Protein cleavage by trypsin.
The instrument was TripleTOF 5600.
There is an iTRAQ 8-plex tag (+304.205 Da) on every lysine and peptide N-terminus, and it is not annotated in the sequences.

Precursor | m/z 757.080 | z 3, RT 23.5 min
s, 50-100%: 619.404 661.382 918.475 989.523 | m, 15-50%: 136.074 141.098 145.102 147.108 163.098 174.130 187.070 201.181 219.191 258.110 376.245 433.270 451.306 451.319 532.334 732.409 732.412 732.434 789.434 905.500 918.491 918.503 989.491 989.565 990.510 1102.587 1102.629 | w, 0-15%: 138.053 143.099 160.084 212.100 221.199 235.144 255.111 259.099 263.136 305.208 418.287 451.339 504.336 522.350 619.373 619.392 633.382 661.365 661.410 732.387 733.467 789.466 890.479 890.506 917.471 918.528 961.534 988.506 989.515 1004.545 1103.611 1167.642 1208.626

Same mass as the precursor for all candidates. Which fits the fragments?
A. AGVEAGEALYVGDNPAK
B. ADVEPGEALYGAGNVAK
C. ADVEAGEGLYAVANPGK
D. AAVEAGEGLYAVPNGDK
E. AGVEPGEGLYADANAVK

Answer: A
b and y ions with a match: 14 for A, 3 for B, 2 for C, 5 for D and 5 for E.

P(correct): 99%
Assigned peaks: 451.319 is y1 | 522.350 is y2 | 619.404 is y3 | 905.500 is y6 | 1167.642 is y8 | 376.245 is b1 | 433.270 is b2 | 532.334 is b3 | 661.382 is b4 | 732.412 is b5 | 789.434 is b6 | 918.491 is b7 | 989.523 is b8 | 1102.587 is b9 | 732.387 is y11-17^2 | 504.336 is a3 | 633.382 is a4 | 890.479 is a7 | 187.070 is GE internal | 212.100 is NP internal | 235.144 is YV-28 internal | 263.136 is YV internal | 136.074 is Imm-Y